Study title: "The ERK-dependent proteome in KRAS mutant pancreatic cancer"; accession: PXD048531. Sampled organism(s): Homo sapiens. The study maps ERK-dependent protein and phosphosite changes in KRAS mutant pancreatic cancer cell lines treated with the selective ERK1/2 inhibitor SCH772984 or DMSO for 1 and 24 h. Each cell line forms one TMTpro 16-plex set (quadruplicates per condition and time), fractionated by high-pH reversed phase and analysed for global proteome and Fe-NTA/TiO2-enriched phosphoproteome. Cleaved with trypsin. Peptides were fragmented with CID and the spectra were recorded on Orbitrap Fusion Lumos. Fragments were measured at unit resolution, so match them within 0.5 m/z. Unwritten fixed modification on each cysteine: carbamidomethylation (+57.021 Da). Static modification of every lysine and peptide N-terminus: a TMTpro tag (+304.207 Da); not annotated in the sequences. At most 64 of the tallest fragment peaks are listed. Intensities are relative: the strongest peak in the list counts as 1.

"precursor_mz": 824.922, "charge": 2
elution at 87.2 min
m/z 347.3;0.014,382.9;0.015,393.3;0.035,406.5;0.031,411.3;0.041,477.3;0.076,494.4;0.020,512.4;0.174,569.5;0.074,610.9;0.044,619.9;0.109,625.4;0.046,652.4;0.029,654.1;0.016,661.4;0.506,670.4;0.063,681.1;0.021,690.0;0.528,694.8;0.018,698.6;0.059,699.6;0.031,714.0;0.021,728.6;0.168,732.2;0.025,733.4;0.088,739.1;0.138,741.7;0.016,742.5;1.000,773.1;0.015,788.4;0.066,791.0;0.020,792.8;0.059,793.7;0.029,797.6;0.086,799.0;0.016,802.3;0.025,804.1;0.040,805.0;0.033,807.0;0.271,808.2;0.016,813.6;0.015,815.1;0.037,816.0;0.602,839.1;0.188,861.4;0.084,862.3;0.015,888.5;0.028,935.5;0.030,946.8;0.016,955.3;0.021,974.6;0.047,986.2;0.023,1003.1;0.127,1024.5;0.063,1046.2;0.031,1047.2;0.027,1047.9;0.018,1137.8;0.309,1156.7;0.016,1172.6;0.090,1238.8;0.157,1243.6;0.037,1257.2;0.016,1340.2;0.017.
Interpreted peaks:
| m/z | ion |
|---|---|
| 411.3 | y4 |
| 512.4 | y5 +T |
| 625.4 | y6 +L |
| 788.4 | y7 +Y |
| 974.6 | y9 +GE |
| 1172.6 | y11 +PT |
| 1243.6 | y12 +A |
| 406.5 | b1 +T |
| 477.3 | b2 +A |
| 861.4 | b6 |
| 1024.5 | b7 +Y |
| 1137.8 | b8 +L |
| 1238.8 | b9 +T |
| 393.3 | y4-H2O |
| 494.4 | y5-H2O |
| 816.0 | precursor-H2O++ |
| 862.3 | b6 M+1 |
Candidates:
1. TAPTGEYLTTGSF (high)
PTMs: only the fixed ones
Monoisotopic mass: 1647.8317 Da
Intensity explained: 31%
Bond coverage: 7 of 12
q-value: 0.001
Protein match: Ribosome quality control complex subunit NEMF (NEMF, O60524)
Precursor neutral mass: 1647.829 Da
Cleavage: one end was not made by the enzyme